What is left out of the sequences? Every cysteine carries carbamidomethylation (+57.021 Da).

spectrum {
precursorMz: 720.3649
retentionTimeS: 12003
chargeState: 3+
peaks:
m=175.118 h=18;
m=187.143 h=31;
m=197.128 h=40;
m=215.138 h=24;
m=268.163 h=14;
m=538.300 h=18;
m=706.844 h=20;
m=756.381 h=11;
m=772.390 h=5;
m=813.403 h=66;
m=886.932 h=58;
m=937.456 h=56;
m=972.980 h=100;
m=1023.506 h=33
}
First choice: LTATFNVNNLFDRDYLSR (very high)
Molecular formula: C96H147N27O30
Error: -3.6 ppm
Explained intensity: 99%
Cleavages seen: 9 of 17
From protein: Outer membrane ferric siderophore receptor (PP_0535, Q88QF9)
Protein positions: 684-701
Protein's organism: Pseudomonas putida
Assignments:
y1 175.12
a2 187.14
b2-H2O 197.13
b2 215.14
b3-H2O 268.16
y4 538.30
y11 2+ 706.84
y12 2+ 756.38
y13 2+ 813.40
y14 2+ 886.93
y15 2+ 937.46
y16 2+ 972.98
y17 2+ 1023.51

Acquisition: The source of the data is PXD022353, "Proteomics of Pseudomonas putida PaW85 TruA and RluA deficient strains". The sample under study is from Pseudomonas putida KT2440. enzyme=trypsin. Mass spectrometer used: LTQ Orbitrap XL.